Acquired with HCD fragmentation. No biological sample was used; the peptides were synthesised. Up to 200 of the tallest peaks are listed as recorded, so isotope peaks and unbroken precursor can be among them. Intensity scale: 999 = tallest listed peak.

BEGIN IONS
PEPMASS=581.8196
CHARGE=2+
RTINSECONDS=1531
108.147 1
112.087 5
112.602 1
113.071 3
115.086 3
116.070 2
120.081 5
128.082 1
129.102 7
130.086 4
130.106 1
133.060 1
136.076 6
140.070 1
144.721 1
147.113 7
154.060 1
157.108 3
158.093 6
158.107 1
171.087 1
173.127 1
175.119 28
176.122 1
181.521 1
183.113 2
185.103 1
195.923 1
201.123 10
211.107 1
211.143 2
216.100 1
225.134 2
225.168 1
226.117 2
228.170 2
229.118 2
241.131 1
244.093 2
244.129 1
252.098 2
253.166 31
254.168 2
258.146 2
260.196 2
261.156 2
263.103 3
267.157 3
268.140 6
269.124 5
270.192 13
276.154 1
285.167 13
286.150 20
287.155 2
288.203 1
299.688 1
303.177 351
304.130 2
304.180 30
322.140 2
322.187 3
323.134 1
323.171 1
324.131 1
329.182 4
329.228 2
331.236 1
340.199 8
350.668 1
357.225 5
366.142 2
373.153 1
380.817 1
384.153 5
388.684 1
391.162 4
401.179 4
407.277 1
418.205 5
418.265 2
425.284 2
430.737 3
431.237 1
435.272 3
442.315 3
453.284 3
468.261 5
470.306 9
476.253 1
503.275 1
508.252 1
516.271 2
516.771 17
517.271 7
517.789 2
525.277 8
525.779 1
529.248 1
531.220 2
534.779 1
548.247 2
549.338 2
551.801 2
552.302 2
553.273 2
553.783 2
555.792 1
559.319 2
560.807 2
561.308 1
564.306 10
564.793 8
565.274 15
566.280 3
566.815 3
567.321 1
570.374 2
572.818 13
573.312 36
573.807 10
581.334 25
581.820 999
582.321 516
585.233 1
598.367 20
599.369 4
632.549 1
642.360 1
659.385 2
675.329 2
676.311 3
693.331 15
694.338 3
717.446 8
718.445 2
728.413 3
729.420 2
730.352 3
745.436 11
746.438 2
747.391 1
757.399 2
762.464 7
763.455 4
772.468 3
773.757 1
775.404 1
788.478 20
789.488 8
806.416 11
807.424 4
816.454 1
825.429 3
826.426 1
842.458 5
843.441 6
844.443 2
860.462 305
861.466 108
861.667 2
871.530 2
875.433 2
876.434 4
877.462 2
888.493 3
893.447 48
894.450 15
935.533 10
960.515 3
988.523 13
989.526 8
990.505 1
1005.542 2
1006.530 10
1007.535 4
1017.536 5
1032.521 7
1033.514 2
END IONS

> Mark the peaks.
112.087 is imm. R-NH3 | 120.081 is imm. F | 157.108 is y1-H2O | 158.093 is y1-NH3 | 173.127 is int SL-CO | 175.119 is y1 | 176.122 is y1 isotope | 183.113 is int SL-H2O | 201.123 is int SL | 216.100 is int DQ-CO | 244.093 is int DQ | 253.166 is b2-NH3 | 254.168 is b2-NH3 isotope | 263.103 is int FD | 270.192 is b2 | 285.167 is y2-H2O | 286.150 is y2-NH3 | 287.155 is y2-NH3 isotope | 299.688 is b5++ | 303.177 is y2 | 304.180 is y2 isotope | 329.182 is int SLQ | 329.228 is a3 | 340.199 is b3-NH3 | 357.225 is b3 | 391.162 is int QFD | 401.179 is y3-NH3 | 418.205 is y3 | 430.737 is b7++ | 431.237 is b7++ isotope | 442.315 is a4 | 453.284 is b4-NH3 | 470.306 is b4 | 476.253 is int SLQF | 516.271 is y8-H2O++ | 525.277 is y8++ | 525.779 is y8++ isotope | 548.247 is y4-NH3 | 565.274 is y4 | 566.280 is y4 isotope | 570.374 is a5 | 572.818 is prec-H2O++ | 573.312 is prec-NH3++ | 581.820 is prec++ | 582.321 is prec++ isotope | 598.367 is b5 | 599.369 is b5 isotope | 676.311 is y5-NH3 | 693.331 is y5 | 694.338 is y5 isotope | 728.413 is b6-NH3 | 729.420 is b6-NH3 isotope | 745.436 is b6 | 746.438 is b6 isotope | 806.416 is y6 | 807.424 is y6 isotope | 842.458 is b7-H2O | 843.441 is b7-NH3 | 844.443 is b7-NH3 isotope | 860.462 is b7 | 861.466 is b7 isotope | 875.433 is y7-H2O | 893.447 is y7 | 894.450 is y7 isotope | 988.523 is b8 | 989.526 is b8 isotope | 1032.521 is y8-NH3

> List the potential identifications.
#1 LRSLQFDQR [0.99]

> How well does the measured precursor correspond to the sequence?
Taking 581.8200 as the calculated m/z, the error equals -0.7 ppm.